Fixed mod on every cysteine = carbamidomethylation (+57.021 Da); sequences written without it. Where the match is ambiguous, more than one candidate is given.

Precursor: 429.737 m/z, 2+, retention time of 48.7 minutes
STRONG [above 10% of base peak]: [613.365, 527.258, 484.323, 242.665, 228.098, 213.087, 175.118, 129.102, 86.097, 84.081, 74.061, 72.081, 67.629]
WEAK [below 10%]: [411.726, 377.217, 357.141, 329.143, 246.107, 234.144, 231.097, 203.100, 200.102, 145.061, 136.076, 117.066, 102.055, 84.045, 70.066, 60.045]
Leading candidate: SGTEPLVR - 0.95
Mods: none; Intensity explained: 80%; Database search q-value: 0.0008; Neutral mass: 857.459 Da; Residues the ladder does not order: S1-G2, P5-V7
Peak identities: [(60.045, "a1"), (70.066, "imm(P)"), (72.081, "imm(V)"), (74.061, "imm(T)"), (84.045, "imm(E-H2O)"), (86.097, "imm(L/I)"), (102.055, "imm(E)"), (117.066, "a2"), (145.061, "b2"), (175.118, "y1"), (203.100, "internal TE-CO"), (213.087, "internal TE-H2O"), (228.098, "b3-H2O"), (231.097, "internal TE"), (242.665, "y4^2+"), (246.107, "b3"), (357.141, "b4-H2O"), (377.217, "y7-H2O^2+"), (484.323, "y4"), (613.365, "y5")]

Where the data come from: The material is from Pseudomonas putida KT2440. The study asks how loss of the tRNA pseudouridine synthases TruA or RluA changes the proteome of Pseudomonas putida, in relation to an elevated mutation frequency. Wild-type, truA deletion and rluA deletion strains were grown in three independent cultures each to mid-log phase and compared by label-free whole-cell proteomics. Experimental condition: strain: PaW85 (KT2440 isogenic); material: whole cells; genotype: rluA deletion; medium: M9 glucose + casamino acids; time: mid-log phase. Digestion enzyme: trypsin. Note that the instrument was LTQ Orbitrap XL.